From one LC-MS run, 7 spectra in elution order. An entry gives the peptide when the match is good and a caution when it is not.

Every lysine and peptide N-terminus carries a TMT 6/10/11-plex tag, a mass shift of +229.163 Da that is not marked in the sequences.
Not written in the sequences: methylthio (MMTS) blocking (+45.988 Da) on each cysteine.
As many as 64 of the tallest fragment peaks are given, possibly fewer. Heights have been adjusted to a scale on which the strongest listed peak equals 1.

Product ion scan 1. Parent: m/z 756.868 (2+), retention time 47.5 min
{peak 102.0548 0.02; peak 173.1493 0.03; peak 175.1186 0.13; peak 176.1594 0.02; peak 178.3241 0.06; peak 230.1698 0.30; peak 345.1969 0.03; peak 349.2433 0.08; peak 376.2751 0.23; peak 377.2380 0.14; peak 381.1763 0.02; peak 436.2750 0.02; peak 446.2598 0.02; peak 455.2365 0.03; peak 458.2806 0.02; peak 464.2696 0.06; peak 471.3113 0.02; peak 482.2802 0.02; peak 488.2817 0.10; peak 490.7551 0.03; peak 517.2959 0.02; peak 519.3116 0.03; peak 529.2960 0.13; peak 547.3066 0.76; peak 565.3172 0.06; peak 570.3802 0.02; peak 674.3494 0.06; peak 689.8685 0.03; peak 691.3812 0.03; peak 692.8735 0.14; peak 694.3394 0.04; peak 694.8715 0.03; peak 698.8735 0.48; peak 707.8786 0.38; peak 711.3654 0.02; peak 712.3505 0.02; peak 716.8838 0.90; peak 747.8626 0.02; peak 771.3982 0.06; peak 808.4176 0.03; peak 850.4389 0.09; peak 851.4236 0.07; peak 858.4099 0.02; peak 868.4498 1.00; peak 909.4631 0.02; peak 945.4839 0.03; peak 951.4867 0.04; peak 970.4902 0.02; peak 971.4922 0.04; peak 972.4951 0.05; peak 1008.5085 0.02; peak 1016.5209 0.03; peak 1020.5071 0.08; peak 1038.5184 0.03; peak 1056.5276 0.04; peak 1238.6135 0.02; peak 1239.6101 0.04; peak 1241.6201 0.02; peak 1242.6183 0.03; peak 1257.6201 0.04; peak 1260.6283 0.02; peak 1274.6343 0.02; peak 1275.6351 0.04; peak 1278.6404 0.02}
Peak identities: 175.1186 [y1 +R]; 488.2817 [y4 +ALE]; 674.3494 [y6 +GE]; 771.3982 [y7 +P]; 868.4498 [y8 +P]; 377.2380 [b1 +F]; 464.2696 [b2 +S]; 850.4389 [y8-H2O]; 851.4236 [y8-NH3]; 951.4867 [y9-H3PO4]; 1038.5184 [y10-H3PO4]; 446.2598 [b2-H2O]; 547.3066 [b3-H3PO4]; 349.2433 [a1]; 436.2750 [a2]; 707.8786 [p-H3PO4 2+]; 747.8626 [p-H2O 2+]; 381.1763 [internal PPGE]; 102.0548 [immonium E]; 230.1698 [tag ion]
Candidate sequences:
- FST[Phospho]PPGEALER - near certain, 99%
Modified residues: phosphorylation on T3
Chemical formula: C61[13C]4H103N15[15N]O23P
Bond coverage: 7 of 10
Taxon: Mus musculus

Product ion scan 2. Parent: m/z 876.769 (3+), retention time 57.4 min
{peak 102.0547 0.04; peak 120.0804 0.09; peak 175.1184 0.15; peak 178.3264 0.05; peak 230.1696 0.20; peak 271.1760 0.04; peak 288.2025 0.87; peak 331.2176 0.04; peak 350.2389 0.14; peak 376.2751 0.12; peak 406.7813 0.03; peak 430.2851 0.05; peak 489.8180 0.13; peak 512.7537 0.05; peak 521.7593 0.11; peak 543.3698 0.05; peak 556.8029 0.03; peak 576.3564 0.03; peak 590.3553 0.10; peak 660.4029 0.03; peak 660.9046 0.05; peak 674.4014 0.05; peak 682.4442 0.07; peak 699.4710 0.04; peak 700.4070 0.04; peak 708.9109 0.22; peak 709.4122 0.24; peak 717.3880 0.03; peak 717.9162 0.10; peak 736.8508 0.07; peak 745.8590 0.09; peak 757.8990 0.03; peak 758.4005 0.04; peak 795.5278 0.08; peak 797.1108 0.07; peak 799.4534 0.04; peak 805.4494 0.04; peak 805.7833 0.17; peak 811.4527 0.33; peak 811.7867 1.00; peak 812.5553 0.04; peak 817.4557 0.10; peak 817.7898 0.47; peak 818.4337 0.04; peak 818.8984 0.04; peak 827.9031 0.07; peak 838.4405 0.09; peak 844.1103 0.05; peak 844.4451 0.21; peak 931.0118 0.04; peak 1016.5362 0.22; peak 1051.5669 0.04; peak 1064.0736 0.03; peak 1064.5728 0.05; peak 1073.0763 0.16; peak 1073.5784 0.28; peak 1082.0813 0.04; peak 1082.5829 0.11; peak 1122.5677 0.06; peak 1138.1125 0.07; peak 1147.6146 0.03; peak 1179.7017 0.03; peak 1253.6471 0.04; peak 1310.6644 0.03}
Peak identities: 175.1184 [y1 +R]; 288.2025 [y2 +I]; 717.3880 [y7]; 818.4337 [y8 +T]; 1016.5362 [y10 +PT]; 331.2176 [b1 +T]; 430.2851 [b2 +V]; 543.3698 [b3 +I]; 699.4710 [b4 +R]; 350.2389 [b4 2+]; 812.5553 [b5 +L]; 406.7813 [b5 2+]; 271.1760 [y2-NH3]; 1253.6471 [y13-H3PO4]; 1310.6644 [y14-H3PO4]; 682.4442 [b4-NH3]; 795.5278 [b5-NH3]; 489.8180 [b7-H3PO4 2+]; 1179.7017 [b10-H3PO4]; 590.3553 [b10-H3PO4 2+]; 674.4014 [b12-H3PO4 2+]; 757.8990 [b13-H3PO4 2+]; 844.1103 [p-H3PO4 3+]; 230.1696 [tag ion]; 758.4005 [b13-H3PO4 2+ 13C]
Candidate sequences:
- TVIRLPS[Phospho]GSGPAS[Phospho]PTTGSAVDIR - very likely, 90%
- TVIRLPSGS[Phospho]GPAS[Phospho]PTTGSAVDIR - long shot, 5%
Positional isomers that this scan does not fully resolve.
Modified residues: phosphorylation on S7 and phosphorylation on S13
Chemical formula: C103[13C]4H185N30[15N]O41P2
Bond coverage: 10 of 22
Taxon: Mus musculus

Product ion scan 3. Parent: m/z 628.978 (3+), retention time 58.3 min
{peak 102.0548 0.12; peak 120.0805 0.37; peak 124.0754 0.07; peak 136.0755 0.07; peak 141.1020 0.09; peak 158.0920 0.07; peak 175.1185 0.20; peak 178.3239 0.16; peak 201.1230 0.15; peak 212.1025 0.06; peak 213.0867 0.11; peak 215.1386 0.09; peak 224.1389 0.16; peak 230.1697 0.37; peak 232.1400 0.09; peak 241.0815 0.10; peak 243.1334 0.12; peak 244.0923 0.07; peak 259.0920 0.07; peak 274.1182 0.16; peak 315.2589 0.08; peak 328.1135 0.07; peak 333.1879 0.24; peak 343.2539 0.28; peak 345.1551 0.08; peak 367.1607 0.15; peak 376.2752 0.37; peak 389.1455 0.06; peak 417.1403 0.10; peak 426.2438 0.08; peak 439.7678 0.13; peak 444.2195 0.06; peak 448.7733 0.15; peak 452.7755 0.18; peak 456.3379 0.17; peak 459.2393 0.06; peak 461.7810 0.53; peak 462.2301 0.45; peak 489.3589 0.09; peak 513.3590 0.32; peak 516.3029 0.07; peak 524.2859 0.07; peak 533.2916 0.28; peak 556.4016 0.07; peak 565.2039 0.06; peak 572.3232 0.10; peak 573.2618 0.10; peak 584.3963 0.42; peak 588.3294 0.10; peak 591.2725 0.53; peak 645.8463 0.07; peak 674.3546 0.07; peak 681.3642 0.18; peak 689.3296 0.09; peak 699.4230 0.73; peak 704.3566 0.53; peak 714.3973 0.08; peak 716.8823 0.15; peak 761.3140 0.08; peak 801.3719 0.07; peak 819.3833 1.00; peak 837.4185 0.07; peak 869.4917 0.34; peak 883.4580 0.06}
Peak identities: 175.1185 [y1 +R]; 232.1400 [y2 +G]; 333.1879 [y3 +T]; 462.2301 [y4 +E]; 591.2725 [y5 +E]; 704.3566 [y6 +L]; 819.3833 [y7 +D]; 343.2539 [b1 +I]; 456.3379 [b2 +L]; 513.3590 [b3 +G]; 584.3963 [b4 +A]; 699.4230 [b5 +D]; 158.0920 [y1-NH3]; 444.2195 [y4-H2O]; 573.2618 [y5-H2O]; 801.3719 [y7-H2O]; 869.4917 [b7-H3PO4]; 315.2589 [a1]; 556.4016 [a4]; 215.1386 [internal LE-CO]; 241.0815 [internal EE-H2O]; 243.1334 [internal LE]; 244.0923 [internal GAD]; 259.0920 [internal EE]; 102.0548 [immonium E]; 230.1697 [tag ion]
Candidate sequences:
- ILGADTS[Phospho]VDLEETGR - likely, 65%
- ILGADT[Phospho]SVDLEETGR - long shot, 35%
Positional isomers that this scan does not fully resolve.
Taxon: Mus musculus

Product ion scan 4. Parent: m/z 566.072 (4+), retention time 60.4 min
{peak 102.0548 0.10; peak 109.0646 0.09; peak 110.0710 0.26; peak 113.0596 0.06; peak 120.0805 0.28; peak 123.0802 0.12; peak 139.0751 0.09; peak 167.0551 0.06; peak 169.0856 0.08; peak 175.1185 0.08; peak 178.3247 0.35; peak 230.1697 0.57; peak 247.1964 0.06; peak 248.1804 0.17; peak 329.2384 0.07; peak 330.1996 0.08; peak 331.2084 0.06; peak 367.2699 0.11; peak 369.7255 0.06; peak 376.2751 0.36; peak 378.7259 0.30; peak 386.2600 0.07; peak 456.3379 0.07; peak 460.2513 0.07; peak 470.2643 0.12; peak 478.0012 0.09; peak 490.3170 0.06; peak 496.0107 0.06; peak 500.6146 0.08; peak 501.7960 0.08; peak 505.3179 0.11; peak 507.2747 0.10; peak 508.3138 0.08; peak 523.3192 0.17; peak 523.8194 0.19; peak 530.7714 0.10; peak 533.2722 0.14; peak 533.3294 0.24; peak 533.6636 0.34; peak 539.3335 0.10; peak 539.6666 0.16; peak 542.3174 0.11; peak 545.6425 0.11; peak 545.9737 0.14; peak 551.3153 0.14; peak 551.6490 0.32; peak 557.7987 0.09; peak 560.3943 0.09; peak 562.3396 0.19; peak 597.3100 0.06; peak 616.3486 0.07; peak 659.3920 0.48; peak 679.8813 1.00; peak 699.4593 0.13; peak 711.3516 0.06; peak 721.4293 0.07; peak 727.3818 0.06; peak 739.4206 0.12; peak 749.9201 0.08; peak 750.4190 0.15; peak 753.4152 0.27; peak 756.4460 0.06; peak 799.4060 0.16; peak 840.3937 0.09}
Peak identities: 376.2751 [y1 +K]; 505.3179 [y2 +E]; 562.3396 [y3 +G]; 659.3920 [y4 +P]; 330.1996 [y4 2+]; 756.4460 [y5 +P]; 378.7259 [y5 2+]; 508.3138 [b5 2+]; 679.8813 [b8 2+ +DLD]; 753.4152 [b9 2+ +F]; 739.4206 [y5-NH3]; 557.7987 [y8-NH3 2+]; 102.0548 [immonium E]; 120.0805 [immonium F]; 230.1697 [tag ion]
Candidate sequences:
- ALEKDDLDFPPGEK - near certain, 99%
Modified residues: only the fixed ones
Chemical formula: C94[13C]12H168N19[15N]3O31
Bond coverage: 7 of 13
Taxon: Mus musculus

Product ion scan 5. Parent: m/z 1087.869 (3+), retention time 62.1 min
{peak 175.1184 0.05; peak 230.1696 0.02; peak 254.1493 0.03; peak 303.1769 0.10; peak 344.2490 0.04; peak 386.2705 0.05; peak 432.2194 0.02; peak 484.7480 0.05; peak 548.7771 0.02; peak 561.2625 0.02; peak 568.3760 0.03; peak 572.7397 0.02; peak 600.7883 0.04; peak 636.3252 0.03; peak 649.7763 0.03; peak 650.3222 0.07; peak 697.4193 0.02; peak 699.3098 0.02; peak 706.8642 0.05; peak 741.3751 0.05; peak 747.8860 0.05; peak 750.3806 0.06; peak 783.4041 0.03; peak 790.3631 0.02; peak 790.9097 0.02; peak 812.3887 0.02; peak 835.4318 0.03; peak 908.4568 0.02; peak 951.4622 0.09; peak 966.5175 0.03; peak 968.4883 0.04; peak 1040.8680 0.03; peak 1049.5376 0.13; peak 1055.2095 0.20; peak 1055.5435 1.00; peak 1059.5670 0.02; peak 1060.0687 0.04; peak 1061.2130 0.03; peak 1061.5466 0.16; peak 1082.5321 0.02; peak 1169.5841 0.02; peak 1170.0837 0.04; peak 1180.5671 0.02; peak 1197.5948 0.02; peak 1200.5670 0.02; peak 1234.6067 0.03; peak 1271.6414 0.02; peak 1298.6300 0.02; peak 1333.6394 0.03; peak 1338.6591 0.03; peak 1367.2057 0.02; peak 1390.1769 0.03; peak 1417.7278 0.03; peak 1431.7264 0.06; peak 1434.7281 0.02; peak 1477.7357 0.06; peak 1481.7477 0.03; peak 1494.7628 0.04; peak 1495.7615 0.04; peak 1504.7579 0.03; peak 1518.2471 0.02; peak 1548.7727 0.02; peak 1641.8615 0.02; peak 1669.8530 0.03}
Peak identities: 175.1184 [y1 +R]; 303.1769 [y2 +Q]; 432.2194 [y3 +E]; 561.2625 [y4 +E]; 968.4883 [y8]; 484.7480 [y8 2+]; 548.7771 [y9 2+ +Q]; 1197.5948 [y10 +T]; 1494.7628 [y13 +PTV]; 747.8860 [y13 2+]; 783.4041 [y14 2+ +A]; 1059.5670 [y20 2+]; 1169.5841 [y22 2+ +AC]; 1298.6300 [y24 2+ +EE]; 386.2705 [b1 +R]; 572.7397 [b7 2+]; 649.7763 [b9 2+ +PG]; 699.3098 [b10 2+ +V]; 951.4622 [y8-NH3]; 1180.5671 [y10-NH3]; 1477.7357 [y13-NH3]; 1548.7727 [y14-NH3]; 568.3760 [b3-H3PO4]; 697.4193 [b4-H3PO4]; 1200.5670 [b9-H3PO4]; 600.7883 [b9-H3PO4 2+]; 650.3222 [b10-H3PO4 2+]; 706.8642 [b11-H3PO4 2+]; 750.3806 [b12-H3PO4 2+]; 790.3631 [b12-H2O 2+]; 1669.8530 [b14-H3PO4]; 835.4318 [b14-H3PO4 2+]; 1055.2095 [p-H3PO4 3+]; 254.1493 [internal PGV]; 230.1696 [tag ion]; 1060.0687 [y20 2+ 13C]; 1170.0837 [y22 2+ 13C]; 1495.7615 [y13 13C]
Candidate sequences:
- RLS[Phospho]EEACPGVLSVAPTVTQPPGREEQR - near certain, 99%
Modified residues: phosphorylation on S3
Chemical formula: C131[13C]4H227N39[15N]O47PS2
Bond coverage: 15 of 26
Taxon: Mus musculus

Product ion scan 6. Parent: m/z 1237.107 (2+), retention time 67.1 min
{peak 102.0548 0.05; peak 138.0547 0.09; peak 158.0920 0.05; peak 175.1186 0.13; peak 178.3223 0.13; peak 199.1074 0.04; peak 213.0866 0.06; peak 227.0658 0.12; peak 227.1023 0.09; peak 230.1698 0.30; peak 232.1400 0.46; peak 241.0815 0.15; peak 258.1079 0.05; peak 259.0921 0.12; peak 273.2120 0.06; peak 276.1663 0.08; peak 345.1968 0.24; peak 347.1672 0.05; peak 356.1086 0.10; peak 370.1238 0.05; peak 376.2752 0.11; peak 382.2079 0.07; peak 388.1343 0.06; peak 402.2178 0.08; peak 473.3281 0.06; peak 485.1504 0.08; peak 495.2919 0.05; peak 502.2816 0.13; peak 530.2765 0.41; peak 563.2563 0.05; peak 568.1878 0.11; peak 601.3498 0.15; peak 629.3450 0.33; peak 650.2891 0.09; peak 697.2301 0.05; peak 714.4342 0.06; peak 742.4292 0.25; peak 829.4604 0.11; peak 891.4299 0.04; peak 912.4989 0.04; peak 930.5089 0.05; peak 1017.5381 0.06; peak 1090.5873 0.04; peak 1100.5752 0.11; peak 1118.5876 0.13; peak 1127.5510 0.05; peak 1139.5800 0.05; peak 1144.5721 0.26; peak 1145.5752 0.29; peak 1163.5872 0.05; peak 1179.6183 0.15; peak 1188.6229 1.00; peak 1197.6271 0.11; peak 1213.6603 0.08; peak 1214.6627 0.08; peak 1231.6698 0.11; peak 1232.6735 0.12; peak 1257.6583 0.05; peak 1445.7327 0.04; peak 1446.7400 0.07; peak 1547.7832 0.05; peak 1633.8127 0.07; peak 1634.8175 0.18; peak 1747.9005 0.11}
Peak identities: 175.1186 [y1 +R]; 232.1400 [y2 +G]; 347.1672 [y3 +D]; 345.1968 [b1 +D]; 402.2178 [b2 +G]; 530.2765 [b3 +Q]; 629.3450 [b4 +V]; 742.4292 [b5 +I]; 829.4604 [b6 +S]; 930.5089 [b7 +T]; 1017.5381 [b8 +S]; 1118.5876 [b9 +T]; 1231.6698 [b10 +L]; 158.0920 [y1-NH3]; 563.2563 [y5-H3PO4]; 650.2891 [y6-H3PO4]; 891.4299 [y8-H3PO4]; 1144.5721 [y11-H3PO4]; 1257.6583 [y12-H3PO4]; 1445.7327 [y14-H3PO4]; 1633.8127 [y16-H3PO4]; 912.4989 [b7-H2O]; 1100.5752 [b9-H2O]; 1213.6603 [b10-H2O]; 502.2816 [a3]; 601.3498 [a4]; 714.4342 [a5]; 1090.5873 [a9]; 382.2079 [internal PGVQ]; 495.2919 [internal PGVQI]; 230.1698 [tag ion]; 1145.5752 [y11-H3PO4 13C]; 1214.6627 [b10-H2O 13C]; 1232.6735 [b10 13C]; 1446.7400 [y14-H3PO4 13C]
Candidate sequences:
- DGQVISTSTLPGVQISFS[Phospho]DGR - very likely, 85%
- DGQVISTSTLPGVQIS[Phospho]FSDGR - long shot, 10%
Positional isomers that this scan does not fully resolve.
Modified residues: phosphorylation on S18
Chemical formula: C100[13C]4H171N27[15N]O39P
Bond coverage: 13 of 20
Taxon: Mus musculus

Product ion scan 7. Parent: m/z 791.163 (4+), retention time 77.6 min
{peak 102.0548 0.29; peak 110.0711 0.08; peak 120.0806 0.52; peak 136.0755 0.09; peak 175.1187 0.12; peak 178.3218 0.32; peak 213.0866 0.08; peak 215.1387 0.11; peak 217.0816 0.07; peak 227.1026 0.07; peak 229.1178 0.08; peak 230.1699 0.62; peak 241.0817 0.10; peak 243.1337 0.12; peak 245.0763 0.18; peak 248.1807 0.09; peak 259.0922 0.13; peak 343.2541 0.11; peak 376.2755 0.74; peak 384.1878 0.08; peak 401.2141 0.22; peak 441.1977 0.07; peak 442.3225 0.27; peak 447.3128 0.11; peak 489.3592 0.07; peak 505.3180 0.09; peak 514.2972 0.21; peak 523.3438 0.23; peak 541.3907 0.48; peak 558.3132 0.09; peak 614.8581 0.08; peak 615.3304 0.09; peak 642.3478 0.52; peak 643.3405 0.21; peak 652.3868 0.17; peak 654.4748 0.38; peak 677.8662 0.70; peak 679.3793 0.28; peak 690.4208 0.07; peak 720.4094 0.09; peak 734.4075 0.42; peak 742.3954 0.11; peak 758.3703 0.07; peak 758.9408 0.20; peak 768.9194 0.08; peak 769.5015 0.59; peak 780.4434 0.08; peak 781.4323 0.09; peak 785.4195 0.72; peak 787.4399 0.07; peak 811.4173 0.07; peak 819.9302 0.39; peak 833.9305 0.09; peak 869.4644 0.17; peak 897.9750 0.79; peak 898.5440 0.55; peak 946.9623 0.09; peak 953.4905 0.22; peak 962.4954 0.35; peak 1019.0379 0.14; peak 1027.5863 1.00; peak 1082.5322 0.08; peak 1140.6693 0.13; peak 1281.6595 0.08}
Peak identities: 175.1187 [y1 +R]; 401.2141 [y3 +PE]; 514.2972 [y4 +L]; 643.3405 [y5 +E]; 758.3703 [y6 +D]; 558.3132 [y7 2+ +K]; 614.8581 [y8 2+ +L]; 679.3793 [y9 2+ +E]; 785.4195 [y11 2+ +PD]; 946.9623 [y14 2+ +GVS[Phospho]]; 343.2541 [b1 +L]; 442.3225 [b2 +V]; 541.3907 [b3 +V]; 654.4748 [b4 +L]; 769.5015 [b5 +D]; 898.5440 [b6 +E]; 1027.5863 [b7 +E]; 1140.6693 [b8 +L]; 384.1878 [y3-NH3]; 819.9302 [y12-H3PO4 2+]; 869.4644 [y13-H3PO4 2+]; 897.9750 [y14-H3PO4 2+]; 962.4954 [y15-H3PO4 2+]; 1019.0379 [y16-H3PO4 2+]; 213.0866 [internal PD]; 215.1387 [internal EL-CO]; 217.0816 [internal DE-CO]; 227.1026 [internal PE]; 229.1178 [internal LD]; 241.0817 [internal EE-H2O]; 243.1337 [internal EL]; 245.0763 [internal DE]; 259.0922 [internal EE]; 102.0548 [immonium E]; 230.1699 [tag ion]
Candidate sequences:
- LVVLDEELEGVS[Phospho]PDELKDELPER - near certain, 99%
Modified residues: phosphorylation on S12
Chemical formula: C130[13C]8H228N29[15N]2O50P
Bond coverage: 18 of 22
Taxon: Mus musculus

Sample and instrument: Source organism: Mus musculus. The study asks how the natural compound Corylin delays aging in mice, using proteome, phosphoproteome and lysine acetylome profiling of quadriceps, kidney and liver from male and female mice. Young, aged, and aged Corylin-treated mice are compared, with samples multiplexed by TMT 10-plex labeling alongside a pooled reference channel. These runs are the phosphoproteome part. Experimental condition: strain: C57BL/6J; material: quadriceps muscle; extract: TiO2 phosphopeptide enrichment (acetyl-lysine flow-through); sex: female; mixed groups: young, aged, aged + Corylin, pooled reference. The proteins underwent trypsin digestion. The instrument used was Orbitrap Fusion Lumos.